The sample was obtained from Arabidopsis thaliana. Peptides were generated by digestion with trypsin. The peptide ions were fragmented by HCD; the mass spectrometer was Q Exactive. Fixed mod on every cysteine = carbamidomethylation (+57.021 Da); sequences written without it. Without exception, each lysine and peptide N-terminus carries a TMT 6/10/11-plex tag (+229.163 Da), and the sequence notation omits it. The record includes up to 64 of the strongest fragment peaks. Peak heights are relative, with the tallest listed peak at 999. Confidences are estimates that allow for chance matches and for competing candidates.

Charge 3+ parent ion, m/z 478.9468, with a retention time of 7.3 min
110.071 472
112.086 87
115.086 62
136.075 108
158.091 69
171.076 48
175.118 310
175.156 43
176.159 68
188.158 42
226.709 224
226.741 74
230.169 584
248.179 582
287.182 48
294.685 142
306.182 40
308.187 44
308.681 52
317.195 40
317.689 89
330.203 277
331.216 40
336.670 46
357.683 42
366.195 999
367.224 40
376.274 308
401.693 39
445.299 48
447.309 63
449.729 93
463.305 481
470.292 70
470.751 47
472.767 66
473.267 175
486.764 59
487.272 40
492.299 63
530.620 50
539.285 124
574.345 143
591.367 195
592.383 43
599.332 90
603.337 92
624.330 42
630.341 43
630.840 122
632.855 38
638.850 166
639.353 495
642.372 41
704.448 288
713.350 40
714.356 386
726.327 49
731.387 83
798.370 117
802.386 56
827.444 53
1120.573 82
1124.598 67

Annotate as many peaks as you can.
m/z 112.086: immonium R-NH3
m/z 230.169: tag ion
m/z 287.182: y3-H2O(2+)
m/z 308.681: b3(2+)
m/z 331.216: b1
m/z 357.683: b4-NH3(2+)
m/z 366.195: b4(2+)
m/z 376.274: y1
m/z 445.299: y2-H2O
m/z 463.305: y2
m/z 470.292: b2-NH3
m/z 473.267: precursor-NH3(3+)
m/z 486.764: b6(2+)
m/z 487.272: b6(2+)+i
m/z 591.367: y3
m/z 599.332: b3-NH3
m/z 704.448: y4
m/z 714.356: b4-NH3
m/z 731.387: b4
m/z 827.444: b5-NH3

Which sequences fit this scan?
TREDLQSK
Chance of being right: 0.99
Other candidates: none

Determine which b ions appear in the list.
b1, b3, b4 and b6.

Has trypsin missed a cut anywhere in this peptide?
The count is 1, after R2.

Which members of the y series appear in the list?
y1, y2, y3 and y4.

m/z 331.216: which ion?
The ion at m/z 331.216 is b1, corresponding to the first residue (T), charge 1+.